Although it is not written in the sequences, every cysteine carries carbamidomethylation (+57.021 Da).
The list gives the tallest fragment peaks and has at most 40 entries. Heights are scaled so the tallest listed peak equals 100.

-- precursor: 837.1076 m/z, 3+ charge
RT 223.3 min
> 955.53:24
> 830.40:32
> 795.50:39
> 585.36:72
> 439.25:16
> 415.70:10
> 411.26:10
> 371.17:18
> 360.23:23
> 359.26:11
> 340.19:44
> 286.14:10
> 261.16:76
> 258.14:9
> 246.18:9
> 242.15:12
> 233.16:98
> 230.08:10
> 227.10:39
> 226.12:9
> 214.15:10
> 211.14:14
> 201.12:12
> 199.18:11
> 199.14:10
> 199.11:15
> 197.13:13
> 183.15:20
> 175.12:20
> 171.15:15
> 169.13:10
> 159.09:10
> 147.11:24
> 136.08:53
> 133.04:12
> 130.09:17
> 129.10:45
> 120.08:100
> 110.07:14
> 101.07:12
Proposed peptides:
* FIVVEGLYM(+15.99)NTGTICPLPELVK (0.90)
Modified residues: oxidation on M9
Calculated monoisotopic mass: 2508.3008 Da
Mass error: +0.1 ppm
Share of listed intensity explained: 80%
Backbone bonds with an ion: 8 of 21
Protein: Serine palmitoyltransferase 1 (SPTLC1, O15269)
Peak labels:
> 955.53:24 <y8>
> 830.40:32 <unassigned>
> 795.50:39 <y7>
> 585.36:72 <y5>
> 439.25:16 <internal PELV>
> 415.70:10 <unassigned>
> 411.26:10 <unassigned>
> 371.17:18 <internal ICP>
> 360.23:23 <b3>
> 359.26:11 <y3>
> 340.19:44 <internal LPE>
> 286.14:10 <internal VEG>
> 261.16:76 <b2>
> 258.14:9 <unassigned>
> 246.18:9 <y2>
> 242.15:12 <unassigned>
> 233.16:98 <a2>
> 230.08:10 <unassigned>
> 227.10:39 <internal PE>
> 226.12:9 <unassigned>
> 214.15:10 <unassigned>
> 211.14:14 <internal PL>
> 201.12:12 <unassigned>
> 199.18:11 <unassigned>
> 199.14:10 <internal VV>
> 199.11:15 <internal PE-CO>
> 197.13:13 <unassigned>
> 183.15:20 <internal PL-CO>
> 175.12:20 <unassigned>
> 171.15:15 <internal VV-CO>
> 169.13:10 <unassigned>
> 159.09:10 <unassigned>
> 147.11:24 <y1>
> 136.08:53 <Imm-Y>
> 133.04:12 <Imm-C(cam)>
> 130.09:17 <y1-NH3>
> 129.10:45 <y1-H2O>
> 120.08:100 <Imm-F>
> 110.07:14 <unassigned>
> 101.07:12 <unassigned>

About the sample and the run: Species sampled: Homo sapiens. Sample conditions: strain: HUVEC (primary human umbilical vein endothelial cells); material: endothelial cells; treatment: interleukin 1-beta; extract: cytoplasmic fraction; method: Q Exactive, data-dependent acquisition, label-free. The sample was digested using trypsin. Fragmentation mode: HCD.